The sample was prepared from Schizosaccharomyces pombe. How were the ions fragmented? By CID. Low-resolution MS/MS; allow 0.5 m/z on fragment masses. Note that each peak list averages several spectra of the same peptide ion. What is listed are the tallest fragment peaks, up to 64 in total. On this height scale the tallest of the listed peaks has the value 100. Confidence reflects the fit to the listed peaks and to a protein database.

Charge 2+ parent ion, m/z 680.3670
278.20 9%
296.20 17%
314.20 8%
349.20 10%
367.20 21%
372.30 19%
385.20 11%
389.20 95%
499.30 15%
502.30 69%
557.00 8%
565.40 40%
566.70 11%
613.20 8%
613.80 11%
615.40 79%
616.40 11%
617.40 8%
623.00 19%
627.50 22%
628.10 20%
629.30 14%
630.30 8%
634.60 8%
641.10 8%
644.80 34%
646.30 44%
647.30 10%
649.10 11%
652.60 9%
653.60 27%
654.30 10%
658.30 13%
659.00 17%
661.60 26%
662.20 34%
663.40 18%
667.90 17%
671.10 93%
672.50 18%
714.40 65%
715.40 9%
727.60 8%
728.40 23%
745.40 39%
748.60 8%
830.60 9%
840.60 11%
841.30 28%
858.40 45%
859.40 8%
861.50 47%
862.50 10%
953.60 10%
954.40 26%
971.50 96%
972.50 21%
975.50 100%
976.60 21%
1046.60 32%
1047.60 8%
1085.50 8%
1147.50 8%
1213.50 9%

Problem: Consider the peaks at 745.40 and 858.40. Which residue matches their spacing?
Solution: Observed 113.00, residue mass 113.08, matched to leucine or isoleucine (L/I).

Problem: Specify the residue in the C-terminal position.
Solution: Residue: lysine (K).

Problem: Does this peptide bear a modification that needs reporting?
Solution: No, there is none to report.

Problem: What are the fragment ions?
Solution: 389.20 y3 +NQK; 502.30 y4 +I; 615.40 y5 +I; 714.40 y6 +V; 861.50 y7 +F; 975.50 y8 +N; 1046.60 y9 +A; 1147.50 y10 +T; 623.00 y11++ +P; 314.20 b3 +DPT; 385.20 b4 +A; 499.30 b5 +N; 646.30 b6 +F; 745.40 b7 +V; 858.40 b8 +I; 971.50 b9 +I; 1085.50 b10 +N; 1213.50 b11 +Q; 296.20 b3-H2O; 367.20 b4-H2O; 728.40 b7-NH3; 841.30 b8-NH3; 954.40 b9-NH3; 671.10 p-H2O++; 616.40 y5 M+1; 647.30 b6 M+1; 715.40 y6 M+1; 859.40 b8 M+1; 862.50 y7 M+1; 972.50 b9 M+1; 976.60 y8 M+1; 1047.60 y9 M+1

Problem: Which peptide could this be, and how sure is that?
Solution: DPTANFVIINQK (0.99)

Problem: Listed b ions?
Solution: b3, b4, b5, b6, b7, b8, b9, b10 and b11.